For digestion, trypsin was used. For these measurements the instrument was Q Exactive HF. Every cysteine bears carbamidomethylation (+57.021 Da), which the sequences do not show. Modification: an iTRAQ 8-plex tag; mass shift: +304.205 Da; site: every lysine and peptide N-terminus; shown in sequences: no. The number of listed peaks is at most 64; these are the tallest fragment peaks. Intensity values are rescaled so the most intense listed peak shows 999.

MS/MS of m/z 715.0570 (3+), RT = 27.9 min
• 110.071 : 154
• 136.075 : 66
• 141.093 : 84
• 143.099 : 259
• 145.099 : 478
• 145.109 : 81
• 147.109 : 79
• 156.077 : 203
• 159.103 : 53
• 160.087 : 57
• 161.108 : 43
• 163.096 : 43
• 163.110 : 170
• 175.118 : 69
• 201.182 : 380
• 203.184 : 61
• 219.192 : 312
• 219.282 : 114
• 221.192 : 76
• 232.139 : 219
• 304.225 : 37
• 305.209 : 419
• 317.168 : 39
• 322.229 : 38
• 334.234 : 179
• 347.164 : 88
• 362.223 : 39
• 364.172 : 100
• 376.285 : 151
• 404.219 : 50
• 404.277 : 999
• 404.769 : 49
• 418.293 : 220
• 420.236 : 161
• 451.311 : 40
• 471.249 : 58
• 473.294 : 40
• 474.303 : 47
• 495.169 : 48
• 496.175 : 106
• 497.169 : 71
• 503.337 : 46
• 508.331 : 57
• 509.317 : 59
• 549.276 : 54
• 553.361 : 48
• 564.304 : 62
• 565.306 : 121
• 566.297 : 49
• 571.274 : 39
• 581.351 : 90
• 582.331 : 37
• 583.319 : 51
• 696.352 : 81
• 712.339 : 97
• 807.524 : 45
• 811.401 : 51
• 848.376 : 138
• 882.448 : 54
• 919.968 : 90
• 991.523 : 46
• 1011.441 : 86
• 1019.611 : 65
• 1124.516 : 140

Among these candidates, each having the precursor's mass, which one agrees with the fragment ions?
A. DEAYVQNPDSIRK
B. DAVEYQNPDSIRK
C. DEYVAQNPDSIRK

DEYVAQNPDSIRK, candidate C. Compare the matched b and y ions: 7 for A, 6 for B and 9 for C.

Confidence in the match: 0.98
Identified fragments:
y1: 451.311
y4: 807.524
y4^2: 404.277
y6: 1019.611
b1: 420.236
b2: 549.276
b3: 712.339
b4: 811.401
b5: 882.448
immonium Y: 136.075
cleaved tag: 305.209